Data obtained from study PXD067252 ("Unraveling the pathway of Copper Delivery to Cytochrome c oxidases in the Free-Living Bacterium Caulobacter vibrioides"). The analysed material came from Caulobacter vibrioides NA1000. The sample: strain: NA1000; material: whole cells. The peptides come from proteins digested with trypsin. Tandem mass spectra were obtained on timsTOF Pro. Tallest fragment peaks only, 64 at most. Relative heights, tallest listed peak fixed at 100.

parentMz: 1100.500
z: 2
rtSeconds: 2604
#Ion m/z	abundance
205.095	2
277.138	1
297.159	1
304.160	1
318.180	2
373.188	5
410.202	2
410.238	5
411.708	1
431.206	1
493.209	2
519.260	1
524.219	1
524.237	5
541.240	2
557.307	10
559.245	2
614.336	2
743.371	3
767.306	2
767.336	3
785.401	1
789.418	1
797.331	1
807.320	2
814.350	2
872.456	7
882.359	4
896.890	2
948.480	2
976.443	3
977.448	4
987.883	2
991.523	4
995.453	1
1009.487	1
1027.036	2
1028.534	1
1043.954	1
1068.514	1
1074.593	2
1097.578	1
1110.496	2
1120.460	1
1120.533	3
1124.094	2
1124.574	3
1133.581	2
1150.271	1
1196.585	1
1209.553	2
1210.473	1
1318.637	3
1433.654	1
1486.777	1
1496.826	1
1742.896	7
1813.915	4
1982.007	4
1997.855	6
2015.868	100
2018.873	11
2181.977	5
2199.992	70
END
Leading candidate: LAPQFGETM[Oxidation]VDLDGWDFDK
Assignment confidence: 99%
Formula: C99H142N22O33S | Monoisotopic mass: 2198.9830 Da | Share of listed intensity explained: 68% | Protein: Zn-dependent hydrolase, glyoxalase II family (CCNA_00483, A0A0H3C6Y7) | Measured neutral mass: 2198.985 Da
Peaks accounted for:
| m/z | ion |
|---|---|
| 524.24 | y4 |
| 767.34 | y6 |
| 882.36 | y7 |
| 995.45 | y8 |
| 1110.50 | y9 |
| 1209.55 | y10 |
| 2015.87 | y17 |
| 1043.95 | y18++ |
| 410.24 | b4 |
| 557.31 | b5 |
| 614.34 | b6 |
| 743.37 | b7 |
| 1318.64 | b12 |
| 1433.65 | b13 |
| 977.45 | y8-H2O |
| 1997.86 | y17-H2O |
| 2199.99 | precursor |
| 205.10 | internal FG |
| 373.19 | internal PQF |